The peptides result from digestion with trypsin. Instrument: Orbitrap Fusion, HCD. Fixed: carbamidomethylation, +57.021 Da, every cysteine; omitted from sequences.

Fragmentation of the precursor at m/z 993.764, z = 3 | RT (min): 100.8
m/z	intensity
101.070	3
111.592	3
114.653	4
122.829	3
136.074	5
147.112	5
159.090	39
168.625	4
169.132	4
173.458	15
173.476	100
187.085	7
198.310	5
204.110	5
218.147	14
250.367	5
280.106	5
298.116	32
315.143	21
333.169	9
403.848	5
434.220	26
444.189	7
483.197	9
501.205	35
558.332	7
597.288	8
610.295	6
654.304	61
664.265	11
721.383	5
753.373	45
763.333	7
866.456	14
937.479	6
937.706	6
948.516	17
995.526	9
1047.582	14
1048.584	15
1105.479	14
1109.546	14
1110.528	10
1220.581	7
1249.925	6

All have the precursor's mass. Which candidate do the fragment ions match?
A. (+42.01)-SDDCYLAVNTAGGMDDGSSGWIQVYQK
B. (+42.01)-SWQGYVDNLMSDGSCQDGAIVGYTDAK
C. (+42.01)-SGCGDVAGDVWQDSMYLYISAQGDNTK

Answer: B
How many b and y ions match? 1 for A, 13 for B and 1 for C.

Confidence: firm, 99%
Labelled peaks: {"147.11": "y1", "218.15": "y2", "333.17": "y3", "434.22": "y4", "597.29": "y5", "654.30": "y6", "753.37": "y7", "866.46": "y8", "937.48": "y9", "1109.55": "y11", "444.19": "b3", "501.21": "b4", "664.27": "b5", "763.33": "b6", "1105.48": "b9", "1220.58": "y12-NH3", "610.30": "y12-H2O++", "298.12": "b2-H2O", "483.20": "b4-H2O", "315.14": "int WQ", "101.07": "Imm-Q", "136.07": "Imm-Y", "159.09": "Imm-W"}